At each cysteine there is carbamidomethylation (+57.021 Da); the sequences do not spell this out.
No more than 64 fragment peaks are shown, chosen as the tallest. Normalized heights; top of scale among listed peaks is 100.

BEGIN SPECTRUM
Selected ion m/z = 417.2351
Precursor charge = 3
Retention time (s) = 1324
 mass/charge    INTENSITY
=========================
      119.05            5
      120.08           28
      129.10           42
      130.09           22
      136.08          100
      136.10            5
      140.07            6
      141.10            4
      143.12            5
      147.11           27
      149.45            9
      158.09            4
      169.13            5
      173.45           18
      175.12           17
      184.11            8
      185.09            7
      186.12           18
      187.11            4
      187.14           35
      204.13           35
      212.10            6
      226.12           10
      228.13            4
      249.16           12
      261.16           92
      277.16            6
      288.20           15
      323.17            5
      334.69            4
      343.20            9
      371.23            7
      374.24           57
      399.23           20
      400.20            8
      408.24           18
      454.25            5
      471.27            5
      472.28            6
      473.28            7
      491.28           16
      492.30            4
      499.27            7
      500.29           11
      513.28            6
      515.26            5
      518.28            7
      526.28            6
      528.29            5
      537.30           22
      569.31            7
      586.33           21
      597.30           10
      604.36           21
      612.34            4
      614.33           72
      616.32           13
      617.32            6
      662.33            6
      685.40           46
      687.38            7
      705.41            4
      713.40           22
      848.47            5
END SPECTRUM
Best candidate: TIRENVYLGGK
Conf.: 0.50
Alternative assignments: TIRENVYIGGK (confidence 0.50)
These differ only by I and L, which have the same mass.
Observed mass: 1248.683 Da
Annotation, assuming the first: 147.11 = y_1, 204.13 = y_2, 261.16 = y_3, 374.24 = y_4, 537.30 = y_5, 518.28 = y_9²⁺, 186.12 = b_3²⁺, 500.29 = b_4, 614.33 = b_5, 713.40 = b_6, 129.10 = y_1-H2O, 130.09 = y_1-NH3, 187.11 = y_2-NH3, 597.30 = b_5-NH3, 187.14 = a_2, 586.33 = a_5, 685.40 = a_6, 228.13 = internal-LGG, 249.16 = internal-YL-CO, 277.16 = internal-YL, 513.28 = internal-IREN, 136.08 = Y immonium

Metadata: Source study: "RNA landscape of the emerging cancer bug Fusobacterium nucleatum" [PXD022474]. The sample derives from Fusobacterium nucleatum subsp. nucleatum ATCC 23726. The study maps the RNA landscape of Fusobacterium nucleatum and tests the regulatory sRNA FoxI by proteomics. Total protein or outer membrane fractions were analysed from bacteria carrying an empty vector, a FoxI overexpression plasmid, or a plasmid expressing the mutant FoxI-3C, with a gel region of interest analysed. Sample details: strain: ATCC 23726. For digestion, trypsin was used. Fragment spectra were generated by HCD and measured on Orbitrap Fusion.